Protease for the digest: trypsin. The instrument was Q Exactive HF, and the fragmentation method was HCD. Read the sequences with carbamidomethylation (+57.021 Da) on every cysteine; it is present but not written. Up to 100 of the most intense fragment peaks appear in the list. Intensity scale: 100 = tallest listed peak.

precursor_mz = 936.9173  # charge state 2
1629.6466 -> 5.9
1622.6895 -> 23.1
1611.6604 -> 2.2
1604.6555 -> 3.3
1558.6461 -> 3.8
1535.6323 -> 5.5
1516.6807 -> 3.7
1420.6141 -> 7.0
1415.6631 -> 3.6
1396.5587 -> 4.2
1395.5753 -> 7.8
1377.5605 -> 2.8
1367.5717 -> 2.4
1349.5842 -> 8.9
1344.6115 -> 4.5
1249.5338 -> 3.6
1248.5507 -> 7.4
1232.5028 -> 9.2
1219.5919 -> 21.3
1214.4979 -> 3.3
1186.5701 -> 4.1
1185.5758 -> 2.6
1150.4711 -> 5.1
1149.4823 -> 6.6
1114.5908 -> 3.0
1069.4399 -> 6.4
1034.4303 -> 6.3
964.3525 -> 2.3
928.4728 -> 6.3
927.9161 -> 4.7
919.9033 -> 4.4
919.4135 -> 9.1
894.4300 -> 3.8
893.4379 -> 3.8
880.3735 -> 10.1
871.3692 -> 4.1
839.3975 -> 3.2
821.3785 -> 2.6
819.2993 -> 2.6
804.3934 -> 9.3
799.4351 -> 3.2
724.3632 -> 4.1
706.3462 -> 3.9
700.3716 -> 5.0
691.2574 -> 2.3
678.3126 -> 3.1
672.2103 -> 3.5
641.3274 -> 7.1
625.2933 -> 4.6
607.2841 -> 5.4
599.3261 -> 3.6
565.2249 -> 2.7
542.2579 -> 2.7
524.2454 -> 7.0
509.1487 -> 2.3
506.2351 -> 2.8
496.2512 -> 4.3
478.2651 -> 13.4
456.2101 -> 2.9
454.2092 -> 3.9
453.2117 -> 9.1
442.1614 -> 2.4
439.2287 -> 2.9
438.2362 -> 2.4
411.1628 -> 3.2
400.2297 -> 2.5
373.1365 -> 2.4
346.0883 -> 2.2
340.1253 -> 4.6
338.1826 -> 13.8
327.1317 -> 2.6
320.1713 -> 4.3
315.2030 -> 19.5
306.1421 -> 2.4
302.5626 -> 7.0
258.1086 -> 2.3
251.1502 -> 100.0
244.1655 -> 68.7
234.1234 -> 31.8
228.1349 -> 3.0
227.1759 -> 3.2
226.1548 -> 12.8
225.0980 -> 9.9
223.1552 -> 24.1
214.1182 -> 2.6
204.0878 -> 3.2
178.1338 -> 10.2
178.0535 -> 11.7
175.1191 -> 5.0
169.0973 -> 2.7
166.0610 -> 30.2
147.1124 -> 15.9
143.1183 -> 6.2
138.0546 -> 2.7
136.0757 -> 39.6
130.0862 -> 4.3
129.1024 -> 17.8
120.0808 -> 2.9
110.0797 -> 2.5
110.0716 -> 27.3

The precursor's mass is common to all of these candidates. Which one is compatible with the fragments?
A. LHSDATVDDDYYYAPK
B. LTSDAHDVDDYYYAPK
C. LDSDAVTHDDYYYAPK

Candidate A.

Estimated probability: 99%
Peak assignments: immonium H 110.0716, y1-H2O 129.1024, y1-NH3 130.0862, immonium Y 136.0757, y1 147.1124, internal-AP 169.0973, a2 223.1552, internal-HS 225.0980, y2-H2O 226.1548, y2 244.1655, b2 251.1502, y3 315.2030, b3-H2O 320.1713, internal-YY 327.1317, b3 338.1826, internal-HSD 340.1253, internal-DDD 346.0883, internal-HSDA 411.1628, internal-DYY 442.1614, b4 453.2117, y4 478.2651, a5 496.2512, b5-H2O 506.2351, internal-DDDY 509.1487, b5 524.2454, b6-H2O 607.2841, b6 625.2933, y5 641.3274, b7-H2O 706.3462, b7 724.3632, y6 804.3934, b8-H2O 821.3785, b8 839.3975, y15-H2O(2+) 871.3692, y15(2+) 880.3735, y7 919.4135, precursor-H2O(2+) 927.9161, y8 1034.4303, b10 1069.4399, y9 1149.4823, b11-H2O 1214.4979, b11 1232.5028, y10 1248.5507, y11 1349.5842, a12 1367.5717, b12-H2O 1377.5605, b12 1395.5753, y12 1420.6141, y13 1535.6323, b13 1558.6461, y14-H2O 1604.6555, b14-H2O 1611.6604, y14 1622.6895, b14 1629.6466